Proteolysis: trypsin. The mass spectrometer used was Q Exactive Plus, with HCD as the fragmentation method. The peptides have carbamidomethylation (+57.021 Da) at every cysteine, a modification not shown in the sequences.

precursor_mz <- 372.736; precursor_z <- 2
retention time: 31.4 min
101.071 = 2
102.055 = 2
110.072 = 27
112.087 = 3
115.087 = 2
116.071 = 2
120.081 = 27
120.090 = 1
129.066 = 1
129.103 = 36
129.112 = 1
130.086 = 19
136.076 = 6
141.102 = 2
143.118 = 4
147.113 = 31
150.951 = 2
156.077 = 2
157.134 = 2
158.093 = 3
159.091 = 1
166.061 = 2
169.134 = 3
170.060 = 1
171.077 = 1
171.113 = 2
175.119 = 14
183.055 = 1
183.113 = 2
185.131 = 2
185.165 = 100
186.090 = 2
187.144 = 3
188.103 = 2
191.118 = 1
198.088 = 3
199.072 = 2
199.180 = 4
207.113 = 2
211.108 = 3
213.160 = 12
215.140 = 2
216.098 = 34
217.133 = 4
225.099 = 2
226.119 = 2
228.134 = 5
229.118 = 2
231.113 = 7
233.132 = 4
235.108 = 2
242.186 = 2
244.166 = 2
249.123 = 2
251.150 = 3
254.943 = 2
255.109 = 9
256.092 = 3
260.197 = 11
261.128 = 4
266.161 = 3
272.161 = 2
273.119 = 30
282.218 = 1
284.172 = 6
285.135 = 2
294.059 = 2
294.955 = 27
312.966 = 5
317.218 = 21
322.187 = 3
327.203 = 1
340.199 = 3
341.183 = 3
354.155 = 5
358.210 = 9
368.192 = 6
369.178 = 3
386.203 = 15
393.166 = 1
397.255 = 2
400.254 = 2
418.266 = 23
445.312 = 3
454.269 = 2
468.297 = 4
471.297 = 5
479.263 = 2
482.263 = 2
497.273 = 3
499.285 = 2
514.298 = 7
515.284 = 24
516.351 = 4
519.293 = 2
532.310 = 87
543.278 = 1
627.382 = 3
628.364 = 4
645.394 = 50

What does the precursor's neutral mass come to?
Taking the proton mass 1.00728 off the m/z and then multiplying by 2 gives 743.457 Da.

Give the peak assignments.
147.113  y1 +K
260.197  y2 +I
317.218  y3 +G
418.266  y4 +T
532.310  y5 +N
645.394  y6 +I
213.160  b2 +VI
327.203  b3 +N
129.103  y1-H2O
130.086  y1-NH3
242.186  y2-H2O
400.254  y4-H2O
514.298  y5-H2O
515.284  y5-NH3
627.382  y6-H2O
628.364  y6-NH3
185.165  a2
143.118  int. GI-CO
171.113  int. GI
188.103  int. NT-CO
198.088  int. NT-H2O
216.098  int. NT
228.134  int. IN
255.109  int. NTG-H2O
272.161  int. TGI
273.119  int. NTG
386.203  int. INTG

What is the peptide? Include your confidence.
  VINTGIK | 99%

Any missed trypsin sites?
Count: 0.